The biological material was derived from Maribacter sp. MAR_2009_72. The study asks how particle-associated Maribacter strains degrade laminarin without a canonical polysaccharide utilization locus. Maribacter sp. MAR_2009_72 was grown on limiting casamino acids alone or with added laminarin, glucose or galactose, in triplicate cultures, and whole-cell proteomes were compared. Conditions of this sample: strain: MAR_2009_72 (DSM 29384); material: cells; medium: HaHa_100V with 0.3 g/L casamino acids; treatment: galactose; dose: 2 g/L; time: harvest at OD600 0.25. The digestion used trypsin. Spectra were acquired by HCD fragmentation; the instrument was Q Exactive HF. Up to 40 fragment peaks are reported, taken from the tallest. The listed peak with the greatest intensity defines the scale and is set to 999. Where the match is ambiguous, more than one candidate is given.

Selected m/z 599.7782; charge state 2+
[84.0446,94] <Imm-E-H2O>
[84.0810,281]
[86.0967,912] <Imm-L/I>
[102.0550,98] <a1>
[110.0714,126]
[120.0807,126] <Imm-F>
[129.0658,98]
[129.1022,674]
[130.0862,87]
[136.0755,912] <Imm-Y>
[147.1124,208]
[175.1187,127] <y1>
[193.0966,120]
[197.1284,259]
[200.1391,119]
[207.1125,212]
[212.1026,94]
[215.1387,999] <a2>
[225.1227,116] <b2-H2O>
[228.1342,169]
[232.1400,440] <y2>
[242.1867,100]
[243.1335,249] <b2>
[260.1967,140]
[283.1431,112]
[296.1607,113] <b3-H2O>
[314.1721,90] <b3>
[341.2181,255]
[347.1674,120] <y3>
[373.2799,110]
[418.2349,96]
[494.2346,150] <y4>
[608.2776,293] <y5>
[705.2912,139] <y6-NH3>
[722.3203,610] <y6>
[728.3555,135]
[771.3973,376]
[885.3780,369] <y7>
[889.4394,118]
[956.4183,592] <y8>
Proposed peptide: EIAYNNFDGR
Chance of being right: 99%
Chemical formula: C52H75N15O18; Monoisotopic mass: 1197.5415 Da; Mass error: +0.3 ppm; Cleavages seen: 8 of 9; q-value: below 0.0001; Measured neutral mass: 1197.542 Da; Order not fixed by the main ion series: E1-I2